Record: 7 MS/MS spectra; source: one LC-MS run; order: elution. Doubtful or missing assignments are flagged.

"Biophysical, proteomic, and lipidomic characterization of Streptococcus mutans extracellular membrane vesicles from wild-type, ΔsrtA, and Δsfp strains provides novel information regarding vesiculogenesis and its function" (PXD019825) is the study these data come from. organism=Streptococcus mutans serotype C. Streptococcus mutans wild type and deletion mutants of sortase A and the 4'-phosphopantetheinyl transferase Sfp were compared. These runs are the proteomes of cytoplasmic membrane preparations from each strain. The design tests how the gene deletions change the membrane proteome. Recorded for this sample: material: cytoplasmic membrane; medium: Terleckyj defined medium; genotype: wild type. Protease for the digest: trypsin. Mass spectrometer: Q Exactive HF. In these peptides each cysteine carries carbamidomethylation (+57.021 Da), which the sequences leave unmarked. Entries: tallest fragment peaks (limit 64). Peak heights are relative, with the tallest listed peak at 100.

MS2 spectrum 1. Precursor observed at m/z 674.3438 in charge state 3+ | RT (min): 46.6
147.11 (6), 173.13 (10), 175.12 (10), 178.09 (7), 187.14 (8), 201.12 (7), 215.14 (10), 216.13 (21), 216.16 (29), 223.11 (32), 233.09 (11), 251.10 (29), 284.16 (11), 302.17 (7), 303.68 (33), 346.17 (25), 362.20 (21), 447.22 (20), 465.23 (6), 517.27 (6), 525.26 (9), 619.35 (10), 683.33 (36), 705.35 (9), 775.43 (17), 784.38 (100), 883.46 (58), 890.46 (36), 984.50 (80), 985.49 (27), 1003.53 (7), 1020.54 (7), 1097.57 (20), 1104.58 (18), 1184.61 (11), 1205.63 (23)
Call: no peptide assigned
Several fragments fit a peptide of similar m/z: YSLTVTGTYSQK (2+), giving 147.11 y1, 251.10 b2, 362.20 y3, 465.23 b4, 525.26 y4, 683.33 y6, 784.38 y7, 883.46 y8, 984.50 y9, 1184.61 y11

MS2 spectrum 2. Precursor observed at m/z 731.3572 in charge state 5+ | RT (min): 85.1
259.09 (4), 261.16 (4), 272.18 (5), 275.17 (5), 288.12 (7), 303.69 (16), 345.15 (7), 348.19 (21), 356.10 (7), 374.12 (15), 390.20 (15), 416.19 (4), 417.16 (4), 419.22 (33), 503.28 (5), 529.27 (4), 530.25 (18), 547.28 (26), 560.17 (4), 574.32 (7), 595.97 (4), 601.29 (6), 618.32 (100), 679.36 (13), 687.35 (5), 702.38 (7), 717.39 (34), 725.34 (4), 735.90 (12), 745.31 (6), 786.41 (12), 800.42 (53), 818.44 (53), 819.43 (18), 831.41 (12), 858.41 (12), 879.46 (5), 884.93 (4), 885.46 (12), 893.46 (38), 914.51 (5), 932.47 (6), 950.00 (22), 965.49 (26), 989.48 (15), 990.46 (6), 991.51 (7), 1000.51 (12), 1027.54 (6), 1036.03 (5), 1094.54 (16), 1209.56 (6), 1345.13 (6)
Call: unassigned

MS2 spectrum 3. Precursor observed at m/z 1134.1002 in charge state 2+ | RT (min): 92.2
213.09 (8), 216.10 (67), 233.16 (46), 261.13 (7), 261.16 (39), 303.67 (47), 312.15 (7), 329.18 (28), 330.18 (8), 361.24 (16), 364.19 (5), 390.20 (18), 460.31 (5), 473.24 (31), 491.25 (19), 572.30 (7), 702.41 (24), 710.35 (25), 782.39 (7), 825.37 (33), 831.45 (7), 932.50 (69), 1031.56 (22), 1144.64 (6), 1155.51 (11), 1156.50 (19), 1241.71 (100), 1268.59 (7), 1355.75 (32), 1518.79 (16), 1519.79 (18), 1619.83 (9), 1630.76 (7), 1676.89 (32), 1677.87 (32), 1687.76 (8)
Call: unidentified

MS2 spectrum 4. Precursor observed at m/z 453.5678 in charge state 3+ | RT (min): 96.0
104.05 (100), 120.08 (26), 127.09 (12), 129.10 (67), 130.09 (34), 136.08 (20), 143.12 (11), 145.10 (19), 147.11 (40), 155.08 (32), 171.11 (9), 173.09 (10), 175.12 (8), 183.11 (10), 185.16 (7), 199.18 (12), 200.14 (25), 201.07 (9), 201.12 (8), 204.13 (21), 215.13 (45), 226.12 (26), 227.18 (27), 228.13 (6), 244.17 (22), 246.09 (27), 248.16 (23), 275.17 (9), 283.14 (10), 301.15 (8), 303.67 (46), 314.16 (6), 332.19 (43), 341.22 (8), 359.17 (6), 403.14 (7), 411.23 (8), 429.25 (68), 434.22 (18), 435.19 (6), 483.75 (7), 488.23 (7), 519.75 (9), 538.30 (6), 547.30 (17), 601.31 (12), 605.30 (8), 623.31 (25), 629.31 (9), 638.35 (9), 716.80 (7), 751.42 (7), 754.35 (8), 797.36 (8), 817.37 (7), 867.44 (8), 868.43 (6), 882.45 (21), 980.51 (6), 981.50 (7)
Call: none found

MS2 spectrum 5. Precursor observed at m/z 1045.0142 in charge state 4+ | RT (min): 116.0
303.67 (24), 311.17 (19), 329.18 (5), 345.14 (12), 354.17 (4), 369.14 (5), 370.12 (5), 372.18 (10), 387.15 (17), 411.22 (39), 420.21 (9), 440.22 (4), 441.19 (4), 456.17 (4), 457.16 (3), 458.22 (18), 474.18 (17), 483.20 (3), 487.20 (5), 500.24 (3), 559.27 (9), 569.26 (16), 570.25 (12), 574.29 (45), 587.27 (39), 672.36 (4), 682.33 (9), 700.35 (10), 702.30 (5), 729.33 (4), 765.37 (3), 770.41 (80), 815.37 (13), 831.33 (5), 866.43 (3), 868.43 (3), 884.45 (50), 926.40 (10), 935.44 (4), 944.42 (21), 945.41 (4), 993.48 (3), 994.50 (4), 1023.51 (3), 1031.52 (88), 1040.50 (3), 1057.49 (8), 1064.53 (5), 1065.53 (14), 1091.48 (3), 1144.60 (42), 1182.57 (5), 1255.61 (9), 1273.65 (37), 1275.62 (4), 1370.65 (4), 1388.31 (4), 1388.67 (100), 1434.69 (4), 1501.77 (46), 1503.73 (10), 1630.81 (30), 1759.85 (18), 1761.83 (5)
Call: none found
Several fragments fit a peptide of similar m/z: LSQEEIDEIFNPVYYTK (2+), giving 329.18 b3, 411.22 y3, 458.22 b4, 574.29 y4, 587.27 b5, 700.35 b6, 770.41 y6, 815.37 b7, 884.45 y7, 944.42 b8, 1031.52 y8, 1144.60 y9, 1273.65 y10, 1388.67 y11, 1501.77 y12, 1759.85 y14

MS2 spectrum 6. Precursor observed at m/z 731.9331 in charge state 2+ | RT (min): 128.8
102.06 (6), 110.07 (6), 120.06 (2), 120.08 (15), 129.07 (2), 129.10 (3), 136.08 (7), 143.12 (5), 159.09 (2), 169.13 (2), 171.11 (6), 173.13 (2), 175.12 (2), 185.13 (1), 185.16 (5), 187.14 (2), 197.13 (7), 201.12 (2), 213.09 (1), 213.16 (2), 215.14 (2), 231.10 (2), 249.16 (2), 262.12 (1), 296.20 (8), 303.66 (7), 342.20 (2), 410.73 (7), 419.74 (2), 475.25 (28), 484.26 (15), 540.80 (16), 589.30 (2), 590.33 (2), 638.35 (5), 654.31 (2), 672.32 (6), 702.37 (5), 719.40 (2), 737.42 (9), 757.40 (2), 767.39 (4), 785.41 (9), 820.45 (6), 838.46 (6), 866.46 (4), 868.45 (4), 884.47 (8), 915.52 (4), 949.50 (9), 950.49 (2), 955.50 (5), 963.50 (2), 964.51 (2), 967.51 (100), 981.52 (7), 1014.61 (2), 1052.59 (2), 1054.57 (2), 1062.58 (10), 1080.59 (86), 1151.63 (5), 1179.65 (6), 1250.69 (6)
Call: IGPVAGKLHTARSR [possible]
What each peak is: 175.12 y1, 590.33 y5, 171.11 b2, 143.12 a2, 110.07 immonium H

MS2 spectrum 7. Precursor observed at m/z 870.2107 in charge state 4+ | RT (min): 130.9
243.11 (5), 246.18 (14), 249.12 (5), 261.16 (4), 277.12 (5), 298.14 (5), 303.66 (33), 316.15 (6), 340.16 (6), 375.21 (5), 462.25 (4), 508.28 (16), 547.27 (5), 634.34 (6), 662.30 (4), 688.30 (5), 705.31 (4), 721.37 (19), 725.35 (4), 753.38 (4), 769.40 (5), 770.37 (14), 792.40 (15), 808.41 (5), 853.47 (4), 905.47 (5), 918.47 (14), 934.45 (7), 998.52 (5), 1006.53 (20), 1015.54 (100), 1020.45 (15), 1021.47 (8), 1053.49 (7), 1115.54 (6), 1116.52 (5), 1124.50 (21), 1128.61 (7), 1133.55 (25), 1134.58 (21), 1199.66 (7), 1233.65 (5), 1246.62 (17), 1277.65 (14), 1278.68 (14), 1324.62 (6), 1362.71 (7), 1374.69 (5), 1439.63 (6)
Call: unidentified